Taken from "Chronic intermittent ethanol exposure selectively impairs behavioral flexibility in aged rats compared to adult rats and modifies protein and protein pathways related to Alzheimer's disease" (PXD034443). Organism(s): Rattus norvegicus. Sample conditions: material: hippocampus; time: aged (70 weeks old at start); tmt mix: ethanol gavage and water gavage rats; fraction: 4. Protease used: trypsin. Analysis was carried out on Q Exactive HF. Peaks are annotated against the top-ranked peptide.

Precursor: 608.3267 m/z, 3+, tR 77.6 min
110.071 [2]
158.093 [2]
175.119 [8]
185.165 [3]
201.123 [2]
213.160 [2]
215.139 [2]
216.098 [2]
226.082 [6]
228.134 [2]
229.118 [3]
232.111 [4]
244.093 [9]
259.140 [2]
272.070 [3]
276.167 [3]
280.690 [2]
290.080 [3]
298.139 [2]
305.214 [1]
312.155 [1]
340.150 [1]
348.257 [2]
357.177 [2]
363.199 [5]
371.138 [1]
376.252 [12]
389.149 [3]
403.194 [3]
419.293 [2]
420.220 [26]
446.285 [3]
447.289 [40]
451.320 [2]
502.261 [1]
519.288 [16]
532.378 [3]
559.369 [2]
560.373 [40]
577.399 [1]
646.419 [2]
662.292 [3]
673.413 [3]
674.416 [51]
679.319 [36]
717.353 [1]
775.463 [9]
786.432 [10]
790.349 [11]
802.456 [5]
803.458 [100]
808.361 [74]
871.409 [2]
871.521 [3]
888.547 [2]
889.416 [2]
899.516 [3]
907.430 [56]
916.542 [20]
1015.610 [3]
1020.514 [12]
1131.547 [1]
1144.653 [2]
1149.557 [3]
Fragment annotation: 175.119 y1 +R, 276.167 y2 +T, 363.199 y3 +S, 420.220 y4 +G, 519.288 y5 +V, 679.319 y6 +C(cam), 808.361 y7 +E, 907.430 y8 +V, 1020.514 y9 +L, 1149.557 y10 +E, 376.252 b1 +(tmtpro)-A, 447.289 b2 +A, 560.373 b3 +L, 674.416 b4 +N, 803.458 b5 +E, 916.542 b6 +L, 1015.610 b7 +V, 1144.653 b8 +E, 158.093 y1-NH3, 259.140 y2-NH3, 403.194 y4-NH3, 502.261 y5-NH3, 662.292 y6-NH3, 790.349 y7-H2O, 889.416 y8-H2O, 1131.547 y10-H2O, 786.432 b5-NH3, 899.516 b6-NH3, 348.257 a1, 419.293 a2, 532.378 a3, 646.419 a4, 775.463 a5, 888.547 a6, 185.165 internal-LV-CO, 201.123 internal-VE-CO, 213.160 internal-LV, 216.098 internal-NE-CO, 226.082 internal-NE-H2O, 228.134 internal-LN, 229.118 internal-VE, 244.093 internal-NE, 272.070 internal-EC(cam)-H2O, 290.080 internal-EC(cam), 357.177 internal-LNE, 371.138 internal-VEC(cam)-H2O, 389.149 internal-VEC(cam), 305.214 cleaved tag
Sequences that fit:
- (tmtpro)-AALNELVEC(cam)VGSTR (99%)
Molecular formula: C70[13C]7H132N20[15N]2O26S
Error: +0.2 ppm
Explained intensity: 94%
Neutral mass: 1821.958 Da